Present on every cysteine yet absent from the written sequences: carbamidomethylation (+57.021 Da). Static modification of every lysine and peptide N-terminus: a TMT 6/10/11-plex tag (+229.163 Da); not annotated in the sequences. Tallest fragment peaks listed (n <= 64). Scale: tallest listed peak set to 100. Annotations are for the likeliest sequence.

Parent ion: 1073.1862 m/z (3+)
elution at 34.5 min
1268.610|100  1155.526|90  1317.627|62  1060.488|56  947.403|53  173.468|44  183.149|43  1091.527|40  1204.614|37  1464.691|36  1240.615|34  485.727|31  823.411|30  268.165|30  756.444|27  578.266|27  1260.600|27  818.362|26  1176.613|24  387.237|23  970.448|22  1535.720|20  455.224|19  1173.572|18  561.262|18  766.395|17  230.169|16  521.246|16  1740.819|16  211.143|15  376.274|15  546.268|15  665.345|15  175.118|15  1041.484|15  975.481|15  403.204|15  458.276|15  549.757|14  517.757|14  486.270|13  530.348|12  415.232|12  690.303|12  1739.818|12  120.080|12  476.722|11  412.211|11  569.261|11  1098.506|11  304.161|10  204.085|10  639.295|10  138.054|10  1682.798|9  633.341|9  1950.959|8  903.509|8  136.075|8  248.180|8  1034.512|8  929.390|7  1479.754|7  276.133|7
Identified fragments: 175.118: y1 +R | 304.161: y2 +E | 561.262: y4 +QE | 690.303: y5 +E | 818.362: y6 +Q | 947.403: y7 +E | 1060.488: y8 +I | 1173.572: y9 +L | 1260.600: y10 +S | 1317.627: y11 +G | 1464.691: y12 +F | 1535.720: y13 +A | 1682.798: y14 +F | 1739.818: y15 +G | 975.481: y17(2+) +PI | 665.345: b4 | 766.395: b5 +T | 823.411: b6 +G | 970.448: b7 +M[Oxidation] | 1041.484: b8 +A | 1098.506: b9 +G | 1155.526: b10 +G | 1268.610: b11 +I | 929.390: y7-18 | 1034.512: b9-64 | 1091.527: b10-64 | 1204.614: b11-64 | 1240.615: a11 | 183.149: internal IP-28 | 211.143: internal IP | 268.165: internal GIP | 276.133: internal GFA | 415.232: internal PIGF | 486.270: internal PIGFA | 633.341: internal PIGFAF | 120.080: Imm-F | 230.169: whole tag | 1740.819: y15 isotope
Putative peptide: FSSNTGM[Oxidation]AGGIPIGFAFGSLIEQEQEER
Match probability: 90%
PTMs: oxidation on M7
Chemical formula: C138[13C]4H218N35[15N]O47S
Precursor error: -7.2 ppm
Share of listed intensity explained: 71%
Backbone bonds with an ion: 22 of 27
Species: Chaetomium thermophilum
Residues whose order the peaks leave open: F1-N4, P12-I13, Q25-E26

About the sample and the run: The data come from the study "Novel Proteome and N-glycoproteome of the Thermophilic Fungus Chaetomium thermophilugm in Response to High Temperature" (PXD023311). The specimen is from Thermochaetoides thermophila. Sample details: strain: CGMCC 3.17990; material: mycelium; medium: CCM medium; time: 3 days growth; temperature: 30, 50 and 55 °C mixed in one TMT set; fraction: 4. The protease here was trypsin. The instrument was Q Exactive Plus, and the fragmentation method was HCD.